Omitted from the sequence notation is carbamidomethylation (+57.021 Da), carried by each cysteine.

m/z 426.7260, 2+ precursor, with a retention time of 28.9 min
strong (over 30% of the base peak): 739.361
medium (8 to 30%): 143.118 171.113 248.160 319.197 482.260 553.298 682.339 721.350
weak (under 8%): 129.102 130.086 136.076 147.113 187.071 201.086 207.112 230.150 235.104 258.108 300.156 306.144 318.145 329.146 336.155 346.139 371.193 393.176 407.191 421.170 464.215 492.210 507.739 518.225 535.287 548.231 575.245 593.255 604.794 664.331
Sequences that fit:
#1 LGEAYATK	firm
Elemental formula: C38H61N9O13; Calculated mass: 851.4389 Da; Matched intensity: 92%; Protein: Haloacid dehalogenase-like hydrolase domain-containing protein 3 (HDHD3, Q9BSH5); Organism: Homo sapiens; Measured neutral mass: 851.437 Da; Order not fixed by the main ion series: none
Peaks accounted for: 739.361: y(7); 682.339: y(6); 553.298: y(5); 171.113: b(2); 319.197: y(3); 248.160: y(2); 482.260: y(4); 721.350: y(7)-H2O; 143.118: a(2); 136.076: imm(Y); 258.108: int(GEA); 664.331: y(6)-H2O; 129.102: y(1)-H2O; 147.113: y(1); 300.156: b(3); 187.071: int(GE); 230.150: y(2)-H2O; 306.144: int(AYA); 201.086: int(EA); 130.086: y(1)-NH3; 421.170: int(GEAY); 407.191: int(AYAT); 318.145: int(YAT-H2O); 535.287: y(5)-H2O; 336.155: int(YAT); 371.193: b(4)

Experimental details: The sample comes from Homo sapiens. Acquired with HCD fragmentation.